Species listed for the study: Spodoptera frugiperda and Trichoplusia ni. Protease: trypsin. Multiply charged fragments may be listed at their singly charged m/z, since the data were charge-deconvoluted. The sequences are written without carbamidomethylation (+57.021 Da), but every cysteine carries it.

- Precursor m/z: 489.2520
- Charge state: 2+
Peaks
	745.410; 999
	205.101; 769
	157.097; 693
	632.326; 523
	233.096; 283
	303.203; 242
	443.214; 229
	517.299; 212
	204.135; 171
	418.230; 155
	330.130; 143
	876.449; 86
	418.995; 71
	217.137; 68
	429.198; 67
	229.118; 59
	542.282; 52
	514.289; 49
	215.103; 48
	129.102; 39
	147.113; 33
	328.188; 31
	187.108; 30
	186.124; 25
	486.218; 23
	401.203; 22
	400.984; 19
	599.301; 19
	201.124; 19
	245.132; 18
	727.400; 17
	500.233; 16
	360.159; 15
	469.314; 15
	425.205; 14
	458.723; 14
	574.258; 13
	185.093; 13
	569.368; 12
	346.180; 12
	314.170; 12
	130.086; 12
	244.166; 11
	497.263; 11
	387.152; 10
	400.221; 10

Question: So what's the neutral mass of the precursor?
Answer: 976.489 Da, i.e. (m/z − 1.00728) × 2.

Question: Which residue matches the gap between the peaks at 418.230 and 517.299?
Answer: Taking the difference yields 99.069, in agreement with valine (V), residue mass 99.068.

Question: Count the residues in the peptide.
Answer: A total of 9 residues.

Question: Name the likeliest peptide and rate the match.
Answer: TMIDVDVGK
How sure: 99%

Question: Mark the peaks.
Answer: y1 (147.113); y2 (204.135); y3 (303.203); y4 (418.230); y5 (517.299); y6 (632.326); y7 (745.410); y8 (876.449); b2 (233.096); b3 (346.180); y1-H2O (129.102); y1-NH3 (130.086); y2-H2O (186.124); y2-NH3 (187.108); y4-H2O (400.221); y4-NH3 (401.203); y7-H2O (727.400); a2 (205.101); int. VG (157.097); int. ID-CO (201.124); int. DV (215.103); int. MI-CO (217.137); int. ID (229.118); int. MI (245.132); int. VDV (314.170); int. IDV (328.188); int. DVD (330.130); int. MID (360.159); int. DVDV (429.198); int. IDVD (443.214)